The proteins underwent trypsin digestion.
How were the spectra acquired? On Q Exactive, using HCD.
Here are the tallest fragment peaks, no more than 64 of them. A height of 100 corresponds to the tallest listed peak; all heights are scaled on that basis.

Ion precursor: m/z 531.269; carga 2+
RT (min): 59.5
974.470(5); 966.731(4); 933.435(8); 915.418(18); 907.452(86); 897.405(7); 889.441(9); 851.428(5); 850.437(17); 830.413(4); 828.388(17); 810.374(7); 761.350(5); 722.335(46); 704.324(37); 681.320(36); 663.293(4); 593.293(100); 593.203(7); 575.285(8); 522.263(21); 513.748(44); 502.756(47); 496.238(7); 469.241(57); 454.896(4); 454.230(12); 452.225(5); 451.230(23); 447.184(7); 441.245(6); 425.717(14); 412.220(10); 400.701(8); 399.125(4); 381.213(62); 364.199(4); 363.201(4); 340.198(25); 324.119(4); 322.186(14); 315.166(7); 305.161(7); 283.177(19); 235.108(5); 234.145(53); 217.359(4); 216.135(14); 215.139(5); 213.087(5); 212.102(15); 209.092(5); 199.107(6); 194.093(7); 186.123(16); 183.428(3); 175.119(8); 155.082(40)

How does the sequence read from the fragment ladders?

With m/z 531.269 and charge 2+, the precursor has a neutral mass of 1060.523 Da.

Take water plus a proton (19.018) as the start and read the y series from the C-terminus:
y2 234.145: +215.127 = perhaps K + S (order unknown)
y3 381.213: +147.068 = F
y4 496.238: +115.025 = D
y5 593.293: +97.055 = P
y6 722.335: +129.042 = E
y7 850.437: +128.102 = K
y8 907.452: +57.015 = G
Whole peptide (MH+) minus the last y ion: 154.08 = perhaps G + P (order unknown)

b series from the N-terminal end, starting value H+ (1.007):
b2 155.082: +154.075 = perhaps G + P (order unknown)
b3 212.102: +57.020 = G
b4 340.198: +128.096 = K
b5 469.241: +129.043 = E
b7 681.320: +212.079 = perhaps D + P (order unknown)
b8 828.388: +147.068 = F
b9 915.418: +87.030 = S
The gap from the last b ion to the whole peptide (MH+, less water) is 128.10, which corresponds to K

Sequence with mass gaps: [154.075]GKEPDFSK.

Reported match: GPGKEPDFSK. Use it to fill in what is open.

154.075: GP, 154.074 by calculation
Whole peptide: calculated 1060.519 Da, measured 1060.523.

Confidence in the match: 0.99
Assigned peaks: {"234.145": "y2+", "381.213": "y3+", "496.238": "y4+", "593.293": "y5+", "722.335": "y6+", "850.437": "y7+", "425.717": "y7++", "907.452": "y8+", "454.230": "y8++", "502.756": "y9++", "155.082": "b2+", "212.102": "b3+", "340.198": "b4+", "469.241": "b5+", "681.320": "b7+", "828.388": "b8+", "915.418": "b9+", "216.135": "y2-H2O+", "363.201": "y3-H2O+", "575.285": "y5-H2O+", "704.324": "y6-H2O+", "889.441": "y8-H2O+", "194.093": "b3-H2O+", "322.186": "b4-H2O+", "451.230": "b5-H2O+", "810.374": "b8-H2O+", "897.405": "b9-H2O+", "441.245": "a5+", "522.263": "prec-H2O++", "186.123": "internal GK", "213.087": "internal PD", "235.108": "internal FS", "283.177": "internal PGK", "315.166": "internal GKE", "412.220": "internal PGKE"}